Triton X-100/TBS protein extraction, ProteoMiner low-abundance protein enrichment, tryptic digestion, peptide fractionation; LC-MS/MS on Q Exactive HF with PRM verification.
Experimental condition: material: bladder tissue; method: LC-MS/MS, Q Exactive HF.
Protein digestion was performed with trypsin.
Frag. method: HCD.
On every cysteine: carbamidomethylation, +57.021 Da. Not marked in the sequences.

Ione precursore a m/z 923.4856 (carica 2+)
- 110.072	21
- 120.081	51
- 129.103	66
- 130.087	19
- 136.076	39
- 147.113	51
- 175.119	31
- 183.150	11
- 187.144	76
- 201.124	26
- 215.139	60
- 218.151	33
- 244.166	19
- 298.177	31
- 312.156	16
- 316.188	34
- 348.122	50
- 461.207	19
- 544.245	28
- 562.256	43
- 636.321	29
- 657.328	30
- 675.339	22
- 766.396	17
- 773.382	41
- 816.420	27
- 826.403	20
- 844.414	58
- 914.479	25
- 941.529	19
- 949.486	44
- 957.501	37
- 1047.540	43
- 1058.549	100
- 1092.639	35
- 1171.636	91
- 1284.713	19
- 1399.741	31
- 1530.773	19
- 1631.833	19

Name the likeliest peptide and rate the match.
TLTMDILTLAHTSTEAK
Est. probability: 0.99

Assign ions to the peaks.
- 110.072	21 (imm(H))
- 120.081	51 (none)
- 129.103	66 (y_1-H2O)
- 130.087	19 (y_1-NH3)
- 136.076	39 (none)
- 147.113	51 (y_1)
- 175.119	31 (none)
- 183.150	11 (none)
- 187.144	76 (a_2)
- 201.124	26 (y_2-NH3)
- 215.139	60 (b_2)
- 218.151	33 (y_2)
- 244.166	19 (none)
- 298.177	31 (b_3-H2O)
- 312.156	16 (none)
- 316.188	34 (b_3)
- 348.122	50 (internal-TMD)
- 461.207	19 (internal-LTMD)
- 544.245	28 (b_5-H2O)
- 562.256	43 (b_5)
- 636.321	29 (y_6)
- 657.328	30 (b_6-H2O)
- 675.339	22 (b_6)
- 766.396	17 (none)
- 773.382	41 (y_7)
- 816.420	27 (y_15^2)
- 826.403	20 (y_8-H2O)
- 844.414	58 (y_8)
- 914.479	25 (precursor-H2O^2)
- 941.529	19 (none)
- 949.486	44 (none)
- 957.501	37 (y_9)
- 1047.540	43 (none)
- 1058.549	100 (y_10)
- 1092.639	35 (none)
- 1171.636	91 (y_11)
- 1284.713	19 (y_12)
- 1399.741	31 (y_13)
- 1530.773	19 (y_14)
- 1631.833	19 (y_15)